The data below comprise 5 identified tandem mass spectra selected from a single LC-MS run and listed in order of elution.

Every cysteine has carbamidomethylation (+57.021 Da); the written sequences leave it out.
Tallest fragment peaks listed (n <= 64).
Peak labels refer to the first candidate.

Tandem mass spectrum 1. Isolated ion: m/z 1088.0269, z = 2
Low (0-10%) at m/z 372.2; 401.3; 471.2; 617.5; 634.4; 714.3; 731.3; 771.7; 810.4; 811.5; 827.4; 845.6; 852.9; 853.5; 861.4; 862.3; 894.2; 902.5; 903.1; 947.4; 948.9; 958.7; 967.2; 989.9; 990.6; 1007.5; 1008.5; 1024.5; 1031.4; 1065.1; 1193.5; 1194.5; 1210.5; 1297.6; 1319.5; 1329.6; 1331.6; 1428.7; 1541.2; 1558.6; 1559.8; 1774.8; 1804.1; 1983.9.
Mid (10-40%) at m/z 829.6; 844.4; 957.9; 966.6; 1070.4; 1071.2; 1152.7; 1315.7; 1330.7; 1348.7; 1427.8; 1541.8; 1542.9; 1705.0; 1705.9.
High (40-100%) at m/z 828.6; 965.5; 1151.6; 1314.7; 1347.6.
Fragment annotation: 372.2 b(3); 401.3 y(3); 471.2 b(4); 617.5 y(5); 634.4 b(5); 731.3 b(6)-NH3; 810.4 y(7)-H2O; 811.5 y(7)-NH3; 828.6 y(7); 829.6 y(7) 13C; 844.4 b(7)-NH3; 845.6 b(7)-NH3 13C; 852.9 y(14)++; 861.4 b(7); 862.3 b(7) 13C; 902.5 y(15)++; 965.5 y(8); 966.6 y(8) 13C; 1007.5 b(8)-NH3; 1008.5 b(8)-NH3 13C; 1024.5 b(8); 1151.6 y(10); 1152.7 y(10) 13C; 1193.5 b(10)-NH3; 1194.5 b(10)-NH3 13C; 1210.5 b(10); 1297.6 y(11)-NH3; 1314.7 y(11); 1315.7 y(11) 13C; 1329.6 b(11)-H2O; 1330.7 b(11)-NH3; 1331.6 b(11)-NH3 13C; 1347.6 b(11); 1348.7 b(11) 13C; 1427.8 y(12); 1428.7 y(12) 13C; 1541.8 y(13); 1542.9 y(13) 13C; 1705.0 y(14); 1705.9 y(14) 13C; 1774.8 b(15); 1983.9 b(17)-NH3
Best hit: NEQVYNIYGEHPNSELLR (prob. 0.99)
Mass error: +0.0 ppm; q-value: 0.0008; From protein: Ribosomal lysine N-methyltransferase 4 (RKM4, Q12504); Location: 257-274; Protein's organism: Saccharomyces cerevisiae; Order not shown by the fragments: N1-Q3, G9-E10, P12-N13, S14-E15, L16-R18

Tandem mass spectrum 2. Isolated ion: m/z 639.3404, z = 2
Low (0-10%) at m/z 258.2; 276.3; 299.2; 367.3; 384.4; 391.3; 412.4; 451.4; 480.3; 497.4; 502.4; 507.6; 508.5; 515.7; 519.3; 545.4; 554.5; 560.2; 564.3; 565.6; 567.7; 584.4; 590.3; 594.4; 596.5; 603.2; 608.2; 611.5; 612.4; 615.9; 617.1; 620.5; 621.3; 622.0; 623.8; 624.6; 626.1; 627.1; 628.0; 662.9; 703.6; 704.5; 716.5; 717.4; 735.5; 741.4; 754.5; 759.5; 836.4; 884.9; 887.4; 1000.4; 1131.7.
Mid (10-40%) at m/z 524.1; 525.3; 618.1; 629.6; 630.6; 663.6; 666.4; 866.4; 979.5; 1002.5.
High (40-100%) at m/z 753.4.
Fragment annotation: 258.2 y(2)-H2O; 276.3 y(2); 299.2 b(3); 384.4 a(4); 391.3 y(3); 412.4 b(4); 497.4 a(5); 519.3 y(4); 525.3 b(5); 545.4 y(9)-H2O++; 584.4 a(6); 594.4 b(6)-H2O; 612.4 b(6); 630.6 prec-H2O++; 666.4 y(5); 741.4 b(7)-H2O; 753.4 y(6); 754.5 y(6) 13C; 759.5 b(7); 866.4 y(7); 979.5 y(8); 1002.5 b(9); 1131.7 b(10)
Best hit: IGQLLSFQDEK (prob. 0.99)
Mass error: -0.1 ppm; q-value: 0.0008; From protein: Atypical kinase COQ8, mitochondrial (COQ8, P27697); Location: 135-145; Protein's organism: Saccharomyces cerevisiae; Order not shown by the fragments: I1-Q3

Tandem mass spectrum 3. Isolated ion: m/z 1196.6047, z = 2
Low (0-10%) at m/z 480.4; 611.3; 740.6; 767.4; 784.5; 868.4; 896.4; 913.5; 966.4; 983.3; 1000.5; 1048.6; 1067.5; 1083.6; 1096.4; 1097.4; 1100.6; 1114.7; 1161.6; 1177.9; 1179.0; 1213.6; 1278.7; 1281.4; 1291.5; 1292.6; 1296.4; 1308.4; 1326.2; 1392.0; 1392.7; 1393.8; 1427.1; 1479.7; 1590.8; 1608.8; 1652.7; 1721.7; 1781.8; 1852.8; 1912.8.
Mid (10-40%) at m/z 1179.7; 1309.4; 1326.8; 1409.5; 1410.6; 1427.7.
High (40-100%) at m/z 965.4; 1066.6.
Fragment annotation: 611.3 y(5); 868.4 y(7); 965.4 y(8); 966.4 y(8) 13C; 1066.6 y(9); 1067.5 y(9) 13C; 1114.7 b(10); 1161.6 y(10)-H2O; 1179.7 y(10); 1213.6 b(11); 1278.7 y(11); 1326.8 b(12); 1392.7 y(12); 1393.8 y(12) 13C; 1409.5 b(13)-H2O; 1410.6 b(13)-H2O 13C; 1427.7 b(13); 1479.7 y(13); 1608.8 y(14); 1652.7 b(15); 1912.8 b(17)
Best hit: ILNAQMIESNVLTPQEMSAFR (prob. 0.99)
Mass error: +0.9 ppm; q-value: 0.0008; From protein: Suppressor of yeast profilin deletion (SYP1, P25623); Location: 70-90; Protein's organism: Saccharomyces cerevisiae; Order not shown by the fragments: I1-I7, S18-R21

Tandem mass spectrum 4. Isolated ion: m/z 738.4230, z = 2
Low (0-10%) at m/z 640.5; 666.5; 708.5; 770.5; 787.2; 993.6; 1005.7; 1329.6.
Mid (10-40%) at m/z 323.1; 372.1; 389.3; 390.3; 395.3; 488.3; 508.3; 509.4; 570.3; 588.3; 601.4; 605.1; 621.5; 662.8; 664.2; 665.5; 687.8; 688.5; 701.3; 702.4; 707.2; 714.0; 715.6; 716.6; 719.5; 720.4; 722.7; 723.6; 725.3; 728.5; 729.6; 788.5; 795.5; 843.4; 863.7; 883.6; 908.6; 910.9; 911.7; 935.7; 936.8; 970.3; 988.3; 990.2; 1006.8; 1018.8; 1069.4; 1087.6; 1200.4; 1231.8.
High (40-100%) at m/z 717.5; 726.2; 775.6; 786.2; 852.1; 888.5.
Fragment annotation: 389.3 y(3); 488.3 y(4); 570.3 b(5)-H2O; 588.3 b(5); 601.4 y(5); 688.5 y(6); 701.3 b(6); 702.4 b(6) 13C; 770.5 b(7)-H2O; 775.6 y(7); 788.5 b(7); 888.5 y(8); 1087.6 b(10); 1231.8 y(11); 1329.6 b(12)
Best hit: MIETLLSSLVIEK (prob. 0.99)
Mass error: -0.1 ppm; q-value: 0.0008; From protein: ARF guanine-nucleotide exchange factor 1 (GEA1, P47102); Location: 1033-1045; Protein's organism: Saccharomyces cerevisiae; Order not shown by the fragments: M1-I2, E3-L5, I11-E12

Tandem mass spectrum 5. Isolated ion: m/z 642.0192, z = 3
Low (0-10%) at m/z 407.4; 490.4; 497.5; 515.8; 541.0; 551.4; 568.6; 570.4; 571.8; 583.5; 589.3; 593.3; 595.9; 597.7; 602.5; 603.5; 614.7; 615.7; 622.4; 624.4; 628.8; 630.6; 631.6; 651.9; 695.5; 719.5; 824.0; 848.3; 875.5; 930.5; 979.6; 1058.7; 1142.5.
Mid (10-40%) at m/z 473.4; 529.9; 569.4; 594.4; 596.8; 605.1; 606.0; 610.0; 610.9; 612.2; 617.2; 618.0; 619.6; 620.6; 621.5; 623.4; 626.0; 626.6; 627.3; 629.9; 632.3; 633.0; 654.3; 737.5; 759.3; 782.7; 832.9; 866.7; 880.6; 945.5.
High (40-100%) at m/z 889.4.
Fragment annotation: 407.4 y(3); 473.4 b(8)++; 490.4 y(8)++; 529.9 b(9)++; 571.8 y(9)++; 594.4 b(10)++; 651.9 b(11)++; 654.3 b(6); 695.5 b(12)++; 737.5 y(6); 782.7 b(7); 832.9 b(14)++; 866.7 y(7); 880.6 b(15)-H2O++; 889.4 b(15)++; 945.5 b(8); 979.6 y(8); 1058.7 b(9); 1142.5 y(9)
Best hit: KGELILQYLEDSQFLK (prob. 0.99)
Mass error: +0.2 ppm; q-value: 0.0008; From protein: Epsin-5 (ENT5, Q03769); Location: 166-181; Protein's organism: Saccharomyces cerevisiae; Order not shown by the fragments: K1-L6

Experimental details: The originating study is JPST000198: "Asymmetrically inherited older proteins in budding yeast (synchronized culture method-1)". Source species: Saccharomyces cerevisiae. The study looks for older proteins that are asymmetrically kept by budding yeast mother cells during division. Cells were synchronized in G1 with alpha-factor mating pheromone, then grown through one cycle while newly made proteins were labelled with a stable isotope amino acid. Mother and daughter cells were then separated and analysed in three datasets, each split into fractions. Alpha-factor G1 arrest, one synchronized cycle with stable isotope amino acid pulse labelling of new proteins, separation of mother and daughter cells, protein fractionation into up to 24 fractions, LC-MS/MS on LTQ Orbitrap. Sample details: material: daughter cells; treatment: alpha-factor synchronization; time: one cell cycle after G1 release; fraction: fraction 5. The protease here was trypsin. These spectra were measured on LTQ Orbitrap. Fragment tolerance: 0.5 m/z.